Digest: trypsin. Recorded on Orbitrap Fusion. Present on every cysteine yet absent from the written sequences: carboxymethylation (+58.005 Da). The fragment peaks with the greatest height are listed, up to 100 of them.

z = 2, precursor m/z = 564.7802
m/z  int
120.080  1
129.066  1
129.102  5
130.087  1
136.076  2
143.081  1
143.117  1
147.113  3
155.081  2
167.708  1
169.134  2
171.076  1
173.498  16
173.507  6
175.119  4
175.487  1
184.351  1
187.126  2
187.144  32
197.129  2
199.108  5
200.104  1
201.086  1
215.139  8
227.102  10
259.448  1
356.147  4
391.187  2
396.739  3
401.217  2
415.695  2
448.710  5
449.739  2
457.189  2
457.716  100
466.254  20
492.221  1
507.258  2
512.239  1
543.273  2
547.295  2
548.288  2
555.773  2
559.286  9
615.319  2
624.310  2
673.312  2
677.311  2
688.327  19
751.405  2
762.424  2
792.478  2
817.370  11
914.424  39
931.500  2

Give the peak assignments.
155.081	internal-GP
175.119	y1
187.144	a2
197.129	b2-H2O
199.108	internal-PE-CO
215.139	b2
227.102	internal-PE
356.147	internal-PEE
401.217	y3
448.710	y8-H2O²⁺
457.716	y8²⁺
555.773	prec-H2O²⁺
559.286	y5
688.327	y6
817.370	y7
914.424	y8

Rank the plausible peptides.
TLPEETGPER
Est. probability: 0.99

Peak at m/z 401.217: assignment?
The ion observed at m/z 401.217 is y3. It represents the last 3 residues (PER), charge 1+.

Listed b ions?
b2.